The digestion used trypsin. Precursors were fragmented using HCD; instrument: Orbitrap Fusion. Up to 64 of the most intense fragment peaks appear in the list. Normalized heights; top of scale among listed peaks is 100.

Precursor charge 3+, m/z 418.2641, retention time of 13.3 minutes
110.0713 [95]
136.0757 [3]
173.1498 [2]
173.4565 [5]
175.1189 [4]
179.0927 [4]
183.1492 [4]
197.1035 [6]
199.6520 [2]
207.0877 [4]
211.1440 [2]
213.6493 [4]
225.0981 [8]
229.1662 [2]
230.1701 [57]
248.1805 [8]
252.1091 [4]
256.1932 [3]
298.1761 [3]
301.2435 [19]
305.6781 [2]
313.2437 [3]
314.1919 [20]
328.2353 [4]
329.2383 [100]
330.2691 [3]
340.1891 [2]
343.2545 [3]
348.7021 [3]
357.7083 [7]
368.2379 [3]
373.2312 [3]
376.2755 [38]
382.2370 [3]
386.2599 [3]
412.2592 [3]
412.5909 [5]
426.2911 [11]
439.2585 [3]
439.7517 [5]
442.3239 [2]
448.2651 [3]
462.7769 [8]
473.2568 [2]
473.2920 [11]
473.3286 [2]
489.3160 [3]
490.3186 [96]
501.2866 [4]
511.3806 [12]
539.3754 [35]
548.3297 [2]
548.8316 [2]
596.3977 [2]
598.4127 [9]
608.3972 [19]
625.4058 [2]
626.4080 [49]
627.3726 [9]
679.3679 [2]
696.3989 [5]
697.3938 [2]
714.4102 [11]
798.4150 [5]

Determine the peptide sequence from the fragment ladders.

At charge 3+, a precursor m/z of 418.2641 gives a neutral mass of 1251.770 Da.

y series, reading in from the C-terminus, initial value water plus a proton (19.018):
y1 376.2755: +357.2577 = K(+229.16)
y2 490.3186: +114.0431 = N
y3 627.3726: +137.0540 = H
y4 714.4102: +87.0376 = S
Last y ion to whole peptide (MH+): 538.37 = a gap, not read here

Reading the b ions from the N-terminus, with a proton (1.007) as the start:
b1 329.2383: +328.2310 = V with the terminal +229.16
b2 426.2911: +97.0528 = P
b3 539.3754: +113.0843 = L/I
b4 626.4080: +87.0326 = S
The whole peptide (MH+ - H2O) lies 608.36 above the last b ion, matching a gap, not read here

The spectrum is assigned to [TMT6plex]-VPISHNK[TMT6plex], calculated mass 1251.771 Da. These steps cannot tell L from I.

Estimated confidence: very strong, 99%
Peak annotations:
376.2755 → y1+
490.3186 → y2+
627.3726 → y3+
314.1919 → y3++
714.4102 → y4+
357.7083 → y4++
462.7769 → y6++
329.2383 → b1+
426.2911 → b2+
539.3754 → b3+
626.4080 → b4+
382.2370 → b5++
439.2585 → b6++
473.2920 → y2-NH3+
305.6781 → y3-NH3++
696.3989 → y4-H2O+
348.7021 → y4-H2O++
608.3972 → b4-H2O+
373.2312 → b5-H2O++
301.2435 → a1+
511.3806 → a3+
598.4127 → a4+
412.2592 → prec-H2O+++
412.5909 → prec-NH3+++
183.1492 → internal PI-CO
197.1035 → internal SH-CO
207.0877 → internal SH-H2O
211.1440 → internal PI
225.0981 → internal SH
252.1091 → internal HN
298.1761 → internal PIS
110.0713 → H immonium
230.1701 → whole tag